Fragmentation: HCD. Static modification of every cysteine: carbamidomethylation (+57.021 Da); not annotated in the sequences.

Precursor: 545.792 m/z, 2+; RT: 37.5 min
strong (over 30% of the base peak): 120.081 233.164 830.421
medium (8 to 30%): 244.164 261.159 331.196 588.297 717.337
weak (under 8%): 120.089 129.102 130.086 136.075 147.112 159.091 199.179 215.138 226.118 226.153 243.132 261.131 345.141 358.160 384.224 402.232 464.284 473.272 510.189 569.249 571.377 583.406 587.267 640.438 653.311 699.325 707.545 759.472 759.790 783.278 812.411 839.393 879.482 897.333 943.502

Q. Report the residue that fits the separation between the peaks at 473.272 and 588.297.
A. The gap amounts to 115.025; the matching residue is aspartate (D) at residue mass 115.027.

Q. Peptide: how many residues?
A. 10 residues.

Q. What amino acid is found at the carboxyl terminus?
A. Lysine (K)

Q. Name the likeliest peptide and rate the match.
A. FILEDAASPK [confident, 99%]

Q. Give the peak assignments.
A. 147.112 y_1 | 244.164 y_2 | 331.196 y_3 | 402.232 y_4 | 473.272 y_5 | 588.297 y_6 | 717.337 y_7 | 830.421 y_8 | 943.502 y_9 | 261.159 b_2 | 129.102 y_1-H2O | 130.086 y_1-NH3 | 226.153 y_2-H2O | 384.224 y_4-H2O | 699.325 y_7-H2O | 812.411 y_8-H2O | 233.164 a_2 | 215.138 int. LE-CO | 243.132 int. LE | 345.141 int. DAAS | 358.160 int. LED | 120.081 immonium F